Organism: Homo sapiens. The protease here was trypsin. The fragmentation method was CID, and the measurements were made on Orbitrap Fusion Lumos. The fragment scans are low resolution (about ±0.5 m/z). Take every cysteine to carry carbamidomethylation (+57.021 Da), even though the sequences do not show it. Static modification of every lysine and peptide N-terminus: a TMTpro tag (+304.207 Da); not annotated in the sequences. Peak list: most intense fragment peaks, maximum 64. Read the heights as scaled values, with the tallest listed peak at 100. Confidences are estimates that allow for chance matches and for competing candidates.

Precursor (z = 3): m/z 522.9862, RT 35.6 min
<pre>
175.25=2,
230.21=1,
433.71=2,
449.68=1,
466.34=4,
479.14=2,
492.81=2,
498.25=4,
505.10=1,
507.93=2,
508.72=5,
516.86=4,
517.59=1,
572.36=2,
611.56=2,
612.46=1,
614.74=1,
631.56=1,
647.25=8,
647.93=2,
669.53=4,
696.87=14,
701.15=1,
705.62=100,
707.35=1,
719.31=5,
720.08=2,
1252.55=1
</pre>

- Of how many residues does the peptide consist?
  A total of 8 residues.

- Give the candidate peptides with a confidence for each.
  KEELNAVR
Confidence: 0.99

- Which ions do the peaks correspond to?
  - 498.25: b3²⁺
- 572.36: y5
- 647.25: b6²⁺
- 696.87: b7²⁺

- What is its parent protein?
  Dystrophin (DMD, P11532), residues 1923 to 1930.

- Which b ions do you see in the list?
  b3, b6 and b7.

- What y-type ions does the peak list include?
  y5.